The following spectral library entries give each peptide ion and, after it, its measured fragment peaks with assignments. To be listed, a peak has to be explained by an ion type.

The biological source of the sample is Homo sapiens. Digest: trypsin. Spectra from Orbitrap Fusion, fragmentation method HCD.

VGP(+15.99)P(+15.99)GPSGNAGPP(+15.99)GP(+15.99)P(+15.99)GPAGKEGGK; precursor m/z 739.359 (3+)
(129.102, 29) <a2>
(268.128, 26) <P(+15.99)GP internal>
(457.240, 18) <y10++>
(513.764, 95) <y11++>
(647.324, 92) <y14++>
(675.837, 17) <y15++>
(687.327, 100) <y23+++>
(800.428, 20) <y9>
(888.930, 19) <y20++>
(913.473, 45) <y10>
(917.438, 14) <y21++>
(917.942, 25) <y21++ iso1>
(965.456, 17) <y22-NH3++>
(973.964, 72) <y22++>
(1026.520, 42) <y11>
(1030.487, 22) <y23++>
(1058.997, 23) <y24++>
(1083.543, 28) <y12>
(1196.588, 95) <y13>
Conf.: fairly high, 90%